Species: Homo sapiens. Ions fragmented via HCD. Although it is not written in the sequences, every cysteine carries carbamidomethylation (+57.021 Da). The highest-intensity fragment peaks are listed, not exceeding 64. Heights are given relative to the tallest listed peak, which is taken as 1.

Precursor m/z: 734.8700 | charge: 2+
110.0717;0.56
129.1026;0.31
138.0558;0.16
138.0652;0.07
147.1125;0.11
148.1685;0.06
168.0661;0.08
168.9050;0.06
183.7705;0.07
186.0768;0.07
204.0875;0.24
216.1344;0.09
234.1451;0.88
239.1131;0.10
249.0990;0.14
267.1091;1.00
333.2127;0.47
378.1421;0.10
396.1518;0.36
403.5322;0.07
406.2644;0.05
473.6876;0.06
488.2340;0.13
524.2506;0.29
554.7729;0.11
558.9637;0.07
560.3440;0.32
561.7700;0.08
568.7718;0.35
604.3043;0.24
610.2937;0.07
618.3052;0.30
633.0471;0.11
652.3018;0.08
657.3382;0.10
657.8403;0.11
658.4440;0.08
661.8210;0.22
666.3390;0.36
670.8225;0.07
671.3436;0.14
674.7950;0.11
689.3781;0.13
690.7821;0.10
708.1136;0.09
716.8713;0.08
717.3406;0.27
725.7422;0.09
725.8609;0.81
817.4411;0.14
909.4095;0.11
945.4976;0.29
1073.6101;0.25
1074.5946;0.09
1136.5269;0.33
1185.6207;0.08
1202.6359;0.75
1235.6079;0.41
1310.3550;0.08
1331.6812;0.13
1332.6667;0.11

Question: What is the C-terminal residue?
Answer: Residue: lysine (K).

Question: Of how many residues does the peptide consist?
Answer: It has 13 residues.

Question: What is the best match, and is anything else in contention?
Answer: HEEKQQEGGIVSK
Certainty: 0.90

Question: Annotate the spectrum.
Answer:
b2: 267.1091
y2: 234.1451
precursor-H2O²⁺: 725.8609
y11: 1202.6359
H immonium: 110.0717
y3: 333.2127
b11: 1235.6079
b3: 396.1518
y12²⁺: 666.3390
b10²⁺: 568.7718
b10: 1136.5269
y6: 560.3440
y1-H2O: 129.1026
b11²⁺: 618.3052
b4: 524.2506
y9: 945.4976
y10: 1073.6101
b12²⁺: 661.8210
b2-H2O: 249.0990
y8: 817.4411
y12: 1331.6812
y7: 689.3781
y12-NH3²⁺: 657.8403
b7: 909.4095
y1: 147.1125
y12-H2O²⁺: 657.3382
a2: 239.1131
b3-H2O: 378.1421
y2-H2O: 216.1344
y11-NH3: 1185.6207
b5: 652.3018

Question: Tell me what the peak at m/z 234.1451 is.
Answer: The peak at m/z 234.1451 is assigned to y2, which represents the last 2 residues (SK), charge 1+.

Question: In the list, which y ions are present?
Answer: y1, y2, y3, y6, y7, y8, y9, y10, y11 and y12.

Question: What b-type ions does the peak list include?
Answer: b2, b3, b4, b5, b7, b10, b11 and b12.